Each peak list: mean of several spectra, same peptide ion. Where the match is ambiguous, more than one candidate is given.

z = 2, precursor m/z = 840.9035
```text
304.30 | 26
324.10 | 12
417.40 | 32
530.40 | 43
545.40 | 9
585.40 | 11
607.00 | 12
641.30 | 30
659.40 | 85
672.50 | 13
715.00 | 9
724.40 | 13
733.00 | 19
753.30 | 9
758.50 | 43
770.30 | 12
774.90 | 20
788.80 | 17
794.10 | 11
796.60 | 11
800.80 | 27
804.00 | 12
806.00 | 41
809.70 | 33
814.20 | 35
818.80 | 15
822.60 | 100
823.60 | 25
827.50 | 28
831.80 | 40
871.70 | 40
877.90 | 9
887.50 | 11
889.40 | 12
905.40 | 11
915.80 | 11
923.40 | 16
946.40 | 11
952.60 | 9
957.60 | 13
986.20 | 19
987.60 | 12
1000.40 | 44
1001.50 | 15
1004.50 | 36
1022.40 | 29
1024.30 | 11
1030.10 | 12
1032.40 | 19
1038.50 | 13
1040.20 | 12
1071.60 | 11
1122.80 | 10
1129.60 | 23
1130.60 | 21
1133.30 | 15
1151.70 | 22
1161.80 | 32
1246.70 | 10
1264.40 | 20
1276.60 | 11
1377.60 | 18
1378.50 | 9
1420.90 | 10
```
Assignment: TDSTM(+15.99)EELVELIER 99%
Formula: C69H117N17O29S; Theoretical neutral mass: 1679.7924 Da; Explained intensity: 41%; Cleavages seen: 9 of 13; Source protein: Multicopy suppressor of chk1 protein 1 (msc1, Q9UT79); Organism: Schizosaccharomyces pombe
What each peak is: y3 +IER = 417.40 | y4 +L = 530.40 | y5 +E = 659.40 | y6 +V = 758.50 | y7 +L = 871.70 | y8 +E = 1000.40 | y9 +E = 1129.60 | y10 +M(+15.99) = 1276.60 | y12 2+ +ST = 733.00 | b8 = 923.40 | b9 +V = 1022.40 | b10 +E = 1151.70 | b8-H2O = 905.40 | b9-H2O = 1004.50 | b11-H2O = 1246.70 | y2 or b3 = 304.30 | b12 or y11 = 1377.60 | precursor-H2O 2+ = 831.80 | y8 13C = 1001.50

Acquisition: Species sampled: Schizosaccharomyces pombe. Acquired with CID fragmentation. Low-resolution MS/MS; allow 0.5 m/z on fragment masses.